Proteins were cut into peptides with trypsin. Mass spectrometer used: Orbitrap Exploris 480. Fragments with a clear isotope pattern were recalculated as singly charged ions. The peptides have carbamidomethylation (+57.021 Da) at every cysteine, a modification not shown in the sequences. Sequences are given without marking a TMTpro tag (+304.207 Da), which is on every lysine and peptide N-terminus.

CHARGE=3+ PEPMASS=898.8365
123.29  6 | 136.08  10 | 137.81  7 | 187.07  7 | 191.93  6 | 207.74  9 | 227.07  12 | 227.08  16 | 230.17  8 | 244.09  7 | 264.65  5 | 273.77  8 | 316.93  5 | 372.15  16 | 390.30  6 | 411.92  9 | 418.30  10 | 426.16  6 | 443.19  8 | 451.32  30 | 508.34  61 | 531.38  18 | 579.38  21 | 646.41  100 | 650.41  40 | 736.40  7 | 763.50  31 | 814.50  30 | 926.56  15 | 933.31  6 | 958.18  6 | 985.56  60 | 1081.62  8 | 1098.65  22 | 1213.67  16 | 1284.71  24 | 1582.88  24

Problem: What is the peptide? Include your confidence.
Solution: LIDPANGIDAQQDLYLAAGK [0.99]

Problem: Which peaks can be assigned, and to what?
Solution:
  136.08 imm Y
  187.07 internal-DA
  244.09 internal-QD
  372.15 internal-QQD
  390.30 a1
  418.30 b1
  443.19 internal-DAQQ
  451.32 y1
  508.34 y2
  531.38 b2
  579.38 y3
  646.41 b3
  650.41 y4
  763.50 y5
  814.50 b5
  926.56 y6
  985.56 b7
  1081.62 b8-17
  1098.65 b8
  1213.67 b9
  1284.71 b10

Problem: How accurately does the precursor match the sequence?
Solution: The m/z calculates to 898.8368, so the error is -0.3 ppm.

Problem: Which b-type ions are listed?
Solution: b1, b2, b3, b5, b7, b8, b9 and b10.

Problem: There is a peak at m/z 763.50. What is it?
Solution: m/z 763.50: y5, the last 5 residues (LAAGK), charge 1+.